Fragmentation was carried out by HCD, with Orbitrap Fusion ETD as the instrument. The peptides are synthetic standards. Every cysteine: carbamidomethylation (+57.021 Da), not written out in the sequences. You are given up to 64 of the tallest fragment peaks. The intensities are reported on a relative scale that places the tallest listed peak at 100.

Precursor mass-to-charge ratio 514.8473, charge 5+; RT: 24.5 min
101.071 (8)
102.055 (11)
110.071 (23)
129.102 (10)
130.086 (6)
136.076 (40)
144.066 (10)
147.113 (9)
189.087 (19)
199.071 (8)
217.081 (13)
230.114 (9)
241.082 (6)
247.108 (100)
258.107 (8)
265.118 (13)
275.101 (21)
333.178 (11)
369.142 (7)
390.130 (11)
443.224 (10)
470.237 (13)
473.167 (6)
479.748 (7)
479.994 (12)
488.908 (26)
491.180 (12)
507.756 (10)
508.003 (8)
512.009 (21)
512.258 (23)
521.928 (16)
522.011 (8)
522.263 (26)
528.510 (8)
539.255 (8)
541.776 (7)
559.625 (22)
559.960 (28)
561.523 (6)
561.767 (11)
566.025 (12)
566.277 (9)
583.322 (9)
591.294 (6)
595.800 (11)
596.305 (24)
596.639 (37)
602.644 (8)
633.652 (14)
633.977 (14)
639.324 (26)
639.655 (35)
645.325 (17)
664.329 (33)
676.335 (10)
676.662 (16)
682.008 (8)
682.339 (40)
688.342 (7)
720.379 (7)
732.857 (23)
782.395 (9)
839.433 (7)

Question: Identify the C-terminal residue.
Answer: The residue is lysine (K).

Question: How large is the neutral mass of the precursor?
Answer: Subtract 1.00728 from the m/z and multiply the result by 5: 2569.200 Da.

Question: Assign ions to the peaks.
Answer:
- 101.071: Imm-Q
- 102.055: a1
- 110.071: Imm-H
- 129.102: y1-H2O
- 130.086: y1-NH3
- 136.076: Imm-Y
- 147.113: y1
- 265.118: a2
- 275.101: b2-H2O
- 333.178: y3
- 390.130: b3-H2O
- 443.224: y11 3+
- 470.237: y4
- 488.908: y12 3+
- 491.180: b4-H2O
- 521.928: y13 3+
- 522.263: y13 3+ iso1
- 539.255: y9 2+
- 559.625: y14 3+
- 559.960: y14 3+ iso1
- 583.322: y5
- 595.800: y10 2+
- 645.325: y16 3+
- 664.329: y11 2+
- 720.379: y6
- 732.857: y12 2+
- 782.395: y13 2+

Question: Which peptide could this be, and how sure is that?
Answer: EYDTQEQLVHHINNEHIHGEK (99%)

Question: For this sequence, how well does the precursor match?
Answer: The deviation from the calculated m/z of 514.8462 is +2.2 ppm.

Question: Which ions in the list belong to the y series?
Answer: y1, y3, y4, y5, y6, y9, y10, y11, y12, y13, y14 and y16.

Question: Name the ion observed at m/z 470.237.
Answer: The ion y4 gives the peak at m/z 470.237; it corresponds to the last 4 residues (HGEK), charge 1+.